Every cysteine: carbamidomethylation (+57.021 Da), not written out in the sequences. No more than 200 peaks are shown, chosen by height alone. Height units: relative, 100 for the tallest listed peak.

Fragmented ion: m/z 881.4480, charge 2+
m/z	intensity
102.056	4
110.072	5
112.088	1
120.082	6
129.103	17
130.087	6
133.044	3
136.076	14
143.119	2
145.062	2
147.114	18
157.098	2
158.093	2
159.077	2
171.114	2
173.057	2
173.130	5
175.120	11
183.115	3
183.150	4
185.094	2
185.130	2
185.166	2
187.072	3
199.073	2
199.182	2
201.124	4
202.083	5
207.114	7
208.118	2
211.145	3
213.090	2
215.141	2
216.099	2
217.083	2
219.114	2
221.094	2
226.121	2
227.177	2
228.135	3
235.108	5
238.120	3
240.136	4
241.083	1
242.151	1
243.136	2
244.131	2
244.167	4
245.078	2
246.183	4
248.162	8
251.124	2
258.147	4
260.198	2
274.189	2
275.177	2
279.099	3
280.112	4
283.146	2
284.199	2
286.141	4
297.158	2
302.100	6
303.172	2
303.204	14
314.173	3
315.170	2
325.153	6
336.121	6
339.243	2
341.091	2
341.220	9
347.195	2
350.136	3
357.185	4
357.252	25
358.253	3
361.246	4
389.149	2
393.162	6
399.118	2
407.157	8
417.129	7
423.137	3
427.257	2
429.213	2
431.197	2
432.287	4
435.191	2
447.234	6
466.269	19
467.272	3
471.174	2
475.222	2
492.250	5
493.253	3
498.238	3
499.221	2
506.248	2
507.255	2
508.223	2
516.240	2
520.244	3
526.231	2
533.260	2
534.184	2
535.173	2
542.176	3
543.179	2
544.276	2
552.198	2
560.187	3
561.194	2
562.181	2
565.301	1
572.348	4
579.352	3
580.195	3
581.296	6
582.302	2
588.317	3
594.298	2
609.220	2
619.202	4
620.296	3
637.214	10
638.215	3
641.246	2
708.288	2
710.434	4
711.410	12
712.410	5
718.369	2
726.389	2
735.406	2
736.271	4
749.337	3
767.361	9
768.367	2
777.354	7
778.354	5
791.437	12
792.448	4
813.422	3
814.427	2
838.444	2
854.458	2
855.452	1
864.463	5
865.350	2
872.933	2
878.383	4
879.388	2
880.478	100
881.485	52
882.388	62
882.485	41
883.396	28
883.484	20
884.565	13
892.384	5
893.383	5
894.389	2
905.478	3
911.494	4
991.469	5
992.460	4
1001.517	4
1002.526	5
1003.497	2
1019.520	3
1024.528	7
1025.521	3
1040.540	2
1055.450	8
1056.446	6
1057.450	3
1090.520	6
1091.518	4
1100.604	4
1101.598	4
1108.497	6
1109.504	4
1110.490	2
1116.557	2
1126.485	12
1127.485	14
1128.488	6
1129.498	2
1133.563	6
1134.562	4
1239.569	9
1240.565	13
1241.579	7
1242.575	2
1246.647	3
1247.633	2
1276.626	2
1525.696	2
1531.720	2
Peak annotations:
y1 147.11
y2 248.16
y3 361.25
y4 432.29
y5 579.35
y7 791.44
y8 905.48
y9 1019.52
y10 1133.56
y11 1246.65
b2 201.12
b3 315.17
b5 516.24
y1-H2O 129.10
y1-NH3 130.09
y9-H2O 1001.52
b2-H2O 183.12
b3-H2O 297.16
b5-H2O 498.24
b5-NH3 499.22
a2 173.13
precursor-NH3^2+ 872.93
immonium F 120.08
y7 isotope 792.45
y10 isotope 1134.56
Putative IDs:
- LSNSNLNNNPDFALTK - 99%
PTMs: none
Chemical formula: C75H120N22O27
Calculated mass: 1760.8693 Da
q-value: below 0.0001
Species: Candida albicans
Measured neutral mass: 1760.881 Da
Order taken from the database: L1-S2, S4-N5, P10-D11
Another precursor seems to contribute: AYDGIIAYDSQDANSR (2+, m/z 879.90): y1 175.12, b2 235.11, b3 350.14, b4 407.16, y4 447.23, b5 520.24, y7 777.35, y8 892.38, y9 1055.45, y10 1126.49, y11 1239.57

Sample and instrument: Organism(s): Candida albicans. Sample conditions: material: isolated mitochondria; extract: FASP trypsin digest. The protease here was trypsin. MS instrument: LTQ Orbitrap Elite | fragmentation: HCD.